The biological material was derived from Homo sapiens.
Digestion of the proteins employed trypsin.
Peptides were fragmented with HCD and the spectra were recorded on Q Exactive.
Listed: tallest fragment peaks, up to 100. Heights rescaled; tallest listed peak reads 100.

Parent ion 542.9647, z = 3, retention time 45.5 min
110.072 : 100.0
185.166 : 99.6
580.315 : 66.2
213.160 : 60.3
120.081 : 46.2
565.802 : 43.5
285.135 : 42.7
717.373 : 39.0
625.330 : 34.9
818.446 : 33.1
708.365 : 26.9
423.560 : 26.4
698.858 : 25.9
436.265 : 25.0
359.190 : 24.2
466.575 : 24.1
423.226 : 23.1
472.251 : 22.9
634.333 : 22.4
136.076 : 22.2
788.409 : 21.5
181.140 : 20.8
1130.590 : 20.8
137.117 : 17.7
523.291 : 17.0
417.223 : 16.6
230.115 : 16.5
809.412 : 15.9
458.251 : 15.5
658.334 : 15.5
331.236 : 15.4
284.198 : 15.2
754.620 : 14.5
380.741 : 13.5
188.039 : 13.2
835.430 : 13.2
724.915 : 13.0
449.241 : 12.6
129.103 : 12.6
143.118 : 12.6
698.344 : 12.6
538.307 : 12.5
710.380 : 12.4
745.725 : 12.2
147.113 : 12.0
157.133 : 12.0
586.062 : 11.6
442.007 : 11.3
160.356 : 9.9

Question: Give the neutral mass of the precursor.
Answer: Taking the proton mass 1.00728 off the m/z and then multiplying by 3 gives 1625.872 Da.

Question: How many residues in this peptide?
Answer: It has 15 residues.

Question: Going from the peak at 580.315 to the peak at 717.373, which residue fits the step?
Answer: Between the peaks lies a gap of 137.058, matching histidine (H), for which the residue mass is 137.059.

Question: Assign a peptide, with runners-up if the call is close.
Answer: LVFHTQLAHGSPTGR(+6), probability 99%

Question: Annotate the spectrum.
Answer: 181.140 = y1; 436.265 = y4; 523.291 = y5; 580.315 = y6; 717.373 = y7; 359.190 = y7++; 788.409 = y8; 1130.590 = y11; 565.802 = y11++; 634.333 = y12++; 423.226 = y12+++; 472.251 = y13+++; 213.160 = b2; 625.330 = y12-H2O++; 698.858 = y13-H2O++; 185.166 = a2; 230.115 = internal-TQ; 285.135 = internal-FH; 110.072 = imm. H; 120.081 = imm. F; 423.560 = y12+++ isotope